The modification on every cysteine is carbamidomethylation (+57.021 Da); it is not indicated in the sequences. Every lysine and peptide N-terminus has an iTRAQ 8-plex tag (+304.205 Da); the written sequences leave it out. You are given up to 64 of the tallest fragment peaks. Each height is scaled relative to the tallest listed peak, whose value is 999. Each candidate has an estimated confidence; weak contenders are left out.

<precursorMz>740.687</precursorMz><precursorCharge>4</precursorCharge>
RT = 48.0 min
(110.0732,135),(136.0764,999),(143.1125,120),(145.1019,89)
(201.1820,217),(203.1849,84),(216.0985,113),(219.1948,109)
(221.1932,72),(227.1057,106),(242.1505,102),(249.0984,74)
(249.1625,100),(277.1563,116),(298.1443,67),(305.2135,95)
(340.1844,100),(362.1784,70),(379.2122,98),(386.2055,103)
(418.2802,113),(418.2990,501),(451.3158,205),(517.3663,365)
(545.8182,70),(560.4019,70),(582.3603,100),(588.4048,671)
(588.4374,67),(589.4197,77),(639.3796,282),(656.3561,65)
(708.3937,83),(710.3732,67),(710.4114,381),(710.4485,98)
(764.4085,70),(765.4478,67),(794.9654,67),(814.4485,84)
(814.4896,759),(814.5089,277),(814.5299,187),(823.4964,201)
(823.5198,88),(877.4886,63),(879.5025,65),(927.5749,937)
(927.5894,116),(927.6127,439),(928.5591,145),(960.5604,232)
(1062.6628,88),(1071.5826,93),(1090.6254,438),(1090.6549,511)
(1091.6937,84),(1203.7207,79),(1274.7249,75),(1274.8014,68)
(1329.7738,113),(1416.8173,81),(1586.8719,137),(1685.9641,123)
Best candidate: IVAPELYIAVGISGAIQHLAGMK (0.99)
Molecular formula: C122[13C]14H227N33[15N]2O35S; Theoretical neutral mass: 2958.7190 Da; Matched intensity: 64%; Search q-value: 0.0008; Observed mass: 2958.719 Da; Residues whose order the peaks leave open: P4-E5, G14-Q17
Peak labels: {"110.0732": "H immonium", "136.0764": "Y immonium", "216.0985": "SGA internal", "242.1505": "IQ internal", "277.1563": "LY internal", "305.2135": "tag ion", "340.1844": "PEL internal", "418.2990": "b(1)", "451.3158": "y(1)", "517.3663": "b(2)", "560.4019": "a(3)", "582.3603": "y(2)", "588.4048": "b(3)", "639.3796": "y(3)", "710.4114": "y(4)", "765.4478": "y(12)^2", "814.4896": "b(5)", "823.4964": "y(5)", "927.5749": "b(6)", "960.5604": "y(6)", "1071.5826": "y(7)-17", "1090.6549": "b(7)", "1203.7207": "b(8)", "1329.7738": "y(10)", "1416.8173": "y(11)", "1586.8719": "y(13)", "1685.9641": "y(14)"}

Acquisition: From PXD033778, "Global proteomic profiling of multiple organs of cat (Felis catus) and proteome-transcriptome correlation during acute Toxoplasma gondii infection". Source organism: Felis catus. The sample: time: 7 days post-infection. The enzyme used for digestion was trypsin. Recorded on TripleTOF 5600.